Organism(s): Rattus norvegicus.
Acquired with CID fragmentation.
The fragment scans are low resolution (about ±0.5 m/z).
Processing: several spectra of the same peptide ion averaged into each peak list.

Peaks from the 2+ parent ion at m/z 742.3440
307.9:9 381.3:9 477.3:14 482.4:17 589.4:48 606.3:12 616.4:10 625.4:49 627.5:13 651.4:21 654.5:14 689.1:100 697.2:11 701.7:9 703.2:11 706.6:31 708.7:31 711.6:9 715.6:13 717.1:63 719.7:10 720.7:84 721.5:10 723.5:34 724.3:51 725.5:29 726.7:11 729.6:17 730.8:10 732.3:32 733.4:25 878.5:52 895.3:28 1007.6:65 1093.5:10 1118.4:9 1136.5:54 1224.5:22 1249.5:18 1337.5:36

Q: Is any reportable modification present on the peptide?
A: Yes, the following: carbamidomethylation on C7.

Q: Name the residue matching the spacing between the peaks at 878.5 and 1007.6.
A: With a residue mass of 129.0, glutamate (E) matches the gap of 129.1.

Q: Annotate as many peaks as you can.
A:
| m/z | ion |
|---|---|
| 477.3 | b4 |
| 589.4 | y5 |
| 606.3 | b5 |
| 616.4 | y10-H2O²⁺ |
| 625.4 | y10²⁺ |
| 878.5 | y7 |
| 895.3 | b7 |
| 1007.6 | y8 |
| 1093.5 | b9 |
| 1118.4 | y9-H2O |
| 1136.5 | y9 |
| 1224.5 | b10 |
| 1249.5 | y10 |
| 1337.5 | b11 |

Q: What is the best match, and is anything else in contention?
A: AYLEEEC(cam)PTMLK
Chance of being right: 99%
Alternative assignments: nothing close

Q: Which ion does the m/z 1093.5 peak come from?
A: Ion: b9. m/z: 1093.5. Corresponds to the first 9 residues (AYLEEECPT), charge 1+.